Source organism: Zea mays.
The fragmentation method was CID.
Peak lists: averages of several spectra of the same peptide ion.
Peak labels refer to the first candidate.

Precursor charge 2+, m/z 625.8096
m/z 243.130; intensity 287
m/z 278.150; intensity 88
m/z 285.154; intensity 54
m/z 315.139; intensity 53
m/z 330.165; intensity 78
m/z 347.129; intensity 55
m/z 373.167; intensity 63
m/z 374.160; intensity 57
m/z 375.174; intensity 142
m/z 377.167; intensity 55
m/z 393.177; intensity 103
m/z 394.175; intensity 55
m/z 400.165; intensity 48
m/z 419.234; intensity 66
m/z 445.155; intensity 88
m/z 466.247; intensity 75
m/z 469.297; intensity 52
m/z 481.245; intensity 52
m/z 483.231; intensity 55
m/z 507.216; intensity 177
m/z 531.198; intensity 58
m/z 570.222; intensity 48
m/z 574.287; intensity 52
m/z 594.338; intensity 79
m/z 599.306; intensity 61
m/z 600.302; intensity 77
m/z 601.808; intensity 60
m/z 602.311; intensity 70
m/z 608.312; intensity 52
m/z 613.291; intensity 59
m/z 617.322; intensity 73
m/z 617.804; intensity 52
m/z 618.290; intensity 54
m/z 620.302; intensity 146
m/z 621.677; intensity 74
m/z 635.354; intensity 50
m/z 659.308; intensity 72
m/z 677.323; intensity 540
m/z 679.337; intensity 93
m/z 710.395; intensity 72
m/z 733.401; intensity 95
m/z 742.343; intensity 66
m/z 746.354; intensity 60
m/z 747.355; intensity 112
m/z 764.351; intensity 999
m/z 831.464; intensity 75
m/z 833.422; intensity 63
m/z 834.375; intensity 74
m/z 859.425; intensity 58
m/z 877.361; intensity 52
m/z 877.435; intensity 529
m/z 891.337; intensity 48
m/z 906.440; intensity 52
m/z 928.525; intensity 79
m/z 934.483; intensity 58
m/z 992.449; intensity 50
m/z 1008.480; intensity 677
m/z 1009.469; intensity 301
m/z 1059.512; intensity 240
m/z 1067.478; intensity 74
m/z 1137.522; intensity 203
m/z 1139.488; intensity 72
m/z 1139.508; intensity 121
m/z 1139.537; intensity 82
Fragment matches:
278.150	y(2)
393.177	y(3)
507.216	y(4)
620.302	y(5)
677.323	y(6)
764.351	y(7)
877.435	y(8)
1008.480	y(9)
1137.522	y(10)
243.130	b(2)
574.287	b(5)
375.174	y(3)-H2O
659.308	y(6)-H2O
330.165	y(6)-H2O²⁺
746.354	y(7)-H2O
859.425	y(8)-H2O
613.291	b(6)-H2O
285.154	internal GIN
394.175	y(3) iso1
1009.469	y(9) iso1
Sequences that fit: {"IEMISGINDMK": 0.99}
Modifications: none
Monoisotopic mass: 1249.6046 Da
Cleavages seen: 9 of 10
Stretches of unproven order: M10-K11